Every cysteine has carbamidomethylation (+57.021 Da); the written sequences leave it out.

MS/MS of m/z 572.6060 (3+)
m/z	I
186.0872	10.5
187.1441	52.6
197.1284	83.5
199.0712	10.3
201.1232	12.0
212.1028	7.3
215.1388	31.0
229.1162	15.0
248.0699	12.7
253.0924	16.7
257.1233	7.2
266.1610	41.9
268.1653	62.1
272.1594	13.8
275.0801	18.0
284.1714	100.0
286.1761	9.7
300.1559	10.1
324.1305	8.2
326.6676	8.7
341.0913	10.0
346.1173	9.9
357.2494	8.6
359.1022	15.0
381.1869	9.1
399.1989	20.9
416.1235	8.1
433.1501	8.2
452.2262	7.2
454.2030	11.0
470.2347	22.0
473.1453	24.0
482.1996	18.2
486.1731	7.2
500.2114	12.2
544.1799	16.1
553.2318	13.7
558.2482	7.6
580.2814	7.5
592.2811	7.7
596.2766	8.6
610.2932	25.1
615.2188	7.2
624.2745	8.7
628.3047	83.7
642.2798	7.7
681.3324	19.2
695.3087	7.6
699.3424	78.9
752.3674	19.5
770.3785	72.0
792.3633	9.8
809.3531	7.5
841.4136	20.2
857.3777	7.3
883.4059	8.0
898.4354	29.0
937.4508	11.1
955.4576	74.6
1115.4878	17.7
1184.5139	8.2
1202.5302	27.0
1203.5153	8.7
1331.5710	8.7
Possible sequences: {"LTAVESCGGAAAGTADHK": "99%"}
Modifications: only the fixed ones; Elemental formula: C69H114N22O27S; Calculated monoisotopic mass: 1714.7944 Da; Mass error: +1.0 ppm; Intensity explained: 80%; Backbone bonds with an ion: 14 of 17; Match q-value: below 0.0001; Taxon: Leishmania mexicana; Residues the ladder does not order: L1-T2, G13-T14, H17-K18
Ion assignments: 186.0872 [int(GGA)], 187.1441 [a(2)], 197.1284 [b(2)-H2O], 201.1232 [int(VE-CO)], 215.1388 [b(2)], 229.1162 [int(VE)], 248.0699 [int(SC)], 253.0924 [int(DH)], 257.1233 [int(GGAA)], 266.1610 [y(2)-H2O], 268.1653 [b(3)-H2O], 272.1594 [int(TAV)], 275.0801 [int(CGG)], 284.1714 [y(2)], 286.1761 [b(3)], 300.1559 [int(AVE)], 324.1305 [int(ADH)], 346.1173 [int(CGGA)], 381.1869 [y(3)-H2O], 399.1989 [y(3)], 452.2262 [y(4)-H2O], 470.2347 [y(4)], 558.2482 [y(12)++], 610.2932 [y(6)-H2O], 628.3047 [y(6)], 681.3324 [y(7)-H2O], 699.3424 [y(7)], 752.3674 [y(8)-H2O], 770.3785 [y(8)], 841.4136 [y(9)], 857.3777 [b(9)-H2O], 898.4354 [y(10)], 937.4508 [y(11)-H2O], 955.4576 [y(11)], 1115.4878 [y(12)], 1184.5139 [y(13)-H2O], 1202.5302 [y(13)], 1331.5710 [y(14)]

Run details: The origin of the sample is Leishmania mexicana MHOM/GT/2001/U1103. Experimental condition: strain: MHOM/GT/2001/U1103 Cas9 T7; material: flagellar skeletons (axonemes) of promastigotes; genotype: parental (Cas9 T7); extract: detergent- and salt-insoluble flagellar skeleton fraction. Protease: trypsin. Mass spectrometer: Q Exactive. Fragmentation method: HCD.